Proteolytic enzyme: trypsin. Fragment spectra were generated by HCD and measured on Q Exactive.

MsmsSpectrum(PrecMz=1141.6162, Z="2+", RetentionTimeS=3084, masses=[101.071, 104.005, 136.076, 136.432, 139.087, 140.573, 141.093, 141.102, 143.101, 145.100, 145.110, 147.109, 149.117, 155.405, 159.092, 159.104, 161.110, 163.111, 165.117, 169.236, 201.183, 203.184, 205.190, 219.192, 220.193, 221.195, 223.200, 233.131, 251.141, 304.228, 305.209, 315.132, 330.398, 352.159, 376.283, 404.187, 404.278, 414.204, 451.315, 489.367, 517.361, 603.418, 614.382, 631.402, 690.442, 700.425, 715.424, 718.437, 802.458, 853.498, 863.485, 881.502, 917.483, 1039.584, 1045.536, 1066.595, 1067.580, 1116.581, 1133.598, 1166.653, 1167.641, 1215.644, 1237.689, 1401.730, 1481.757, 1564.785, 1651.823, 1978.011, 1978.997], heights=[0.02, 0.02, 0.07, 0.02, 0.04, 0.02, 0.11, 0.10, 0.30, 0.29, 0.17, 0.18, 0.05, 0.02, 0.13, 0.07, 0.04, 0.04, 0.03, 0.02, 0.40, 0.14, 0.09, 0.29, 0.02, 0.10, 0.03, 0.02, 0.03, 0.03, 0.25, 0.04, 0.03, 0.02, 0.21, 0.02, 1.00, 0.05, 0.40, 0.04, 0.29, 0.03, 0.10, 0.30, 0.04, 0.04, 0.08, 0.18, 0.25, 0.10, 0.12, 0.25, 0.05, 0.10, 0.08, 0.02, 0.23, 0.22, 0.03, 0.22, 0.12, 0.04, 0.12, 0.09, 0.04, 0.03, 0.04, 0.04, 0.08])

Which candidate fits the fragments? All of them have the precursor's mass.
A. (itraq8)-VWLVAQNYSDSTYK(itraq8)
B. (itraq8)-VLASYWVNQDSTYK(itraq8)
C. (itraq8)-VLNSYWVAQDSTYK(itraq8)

Choice C ((itraq8)-VLNSYWVAQDSTYK(itraq8)). The counts of b and y ions that match are 6 for A, 9 for B and 19 for C.

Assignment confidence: 0.99
Fragment ions: 404.278 is b1, 451.315 is y1, 631.402 is b3, 517.361 is b2, 802.458 is y4, 881.502 is b5, 305.209 is cleaved tag, 1067.580 is b6, 1116.581 is y7, 1166.653 is b7, 376.283 is a1, 718.437 is b4, 159.092 is Imm-W, 1237.689 is b8, 863.485 is b5-H2O, 1039.584 is a6, 614.382 is y2, 1401.730 is y9, 1045.536 is y6, 715.424 is y3, 136.076 is Imm-Y, 917.483 is y5, 690.442 is a4, 1651.823 is y11, 1215.644 is y8, 700.425 is b4-H2O, 489.367 is a2, 1564.785 is y10, 603.418 is a3, 101.071 is Imm-Q